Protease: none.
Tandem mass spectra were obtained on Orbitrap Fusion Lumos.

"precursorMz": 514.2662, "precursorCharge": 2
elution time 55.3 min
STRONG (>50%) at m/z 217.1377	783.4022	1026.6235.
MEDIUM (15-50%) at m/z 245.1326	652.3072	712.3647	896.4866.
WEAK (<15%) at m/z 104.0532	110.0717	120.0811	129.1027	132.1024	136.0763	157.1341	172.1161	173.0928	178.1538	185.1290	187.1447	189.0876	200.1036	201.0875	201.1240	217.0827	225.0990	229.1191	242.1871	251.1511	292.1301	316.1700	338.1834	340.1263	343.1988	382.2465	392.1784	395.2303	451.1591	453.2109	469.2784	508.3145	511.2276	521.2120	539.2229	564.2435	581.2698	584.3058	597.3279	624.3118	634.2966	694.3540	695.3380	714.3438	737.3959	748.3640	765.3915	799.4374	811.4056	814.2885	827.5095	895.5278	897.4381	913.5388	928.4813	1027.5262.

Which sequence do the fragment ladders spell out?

The precursor ion (m/z 514.2662, charge 2+) has a neutral mass of 1026.518 Da.

y series, C-terminal residue first, counted from water plus a proton (19.018):
y1 132.1024: +113.0846 = L/I
y3 382.2465: +250.1441 = tentatively H + L/I, order unknown
y4 469.2784: +87.0319 = S
y5 584.3058: +115.0274 = D
y6 712.3647: +128.0589 = Q
y7 783.4022: +71.0375 = A
y8 896.4866: +113.0844 = L/I
Gap from the last y ion to MH+: 131.04 = M

Stepping through the b ions from the N-terminus, beginning from a proton (1.007):
b2 245.1326: +244.1253 = tentatively F + P, or L/I + M, order unknown
b3 316.1700: +71.0374 = A

Result: MLAQDS(250.1441 Da)L, incomplete where a mass is shown. Each L may be isoleucine.

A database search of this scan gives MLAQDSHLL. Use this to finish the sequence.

- HL: calculated 250.143, observed 250.1441
Whole peptide: calculated 1026.517 Da, measured 1026.518.

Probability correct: 99%
Peak assignments:
104.0532: immonium M
110.0717: immonium H
132.1024: y1
157.1341: int LA-CO
185.1290: int LA
200.1036: int AQ
217.1377: a2
225.0990: int SH
245.1326: b2
251.1511: int HL
316.1700: b3
338.1834: int SHL
340.1263: int DSH
382.2465: y3
392.1784: b7(2+)
453.2109: int DSHL
469.2784: y4
584.3058: y5
694.3540: y6-H2O
695.3380: y6-NH3
712.3647: y6
765.3915: y7-H2O
783.4022: y7
896.4866: y8
1027.5262: p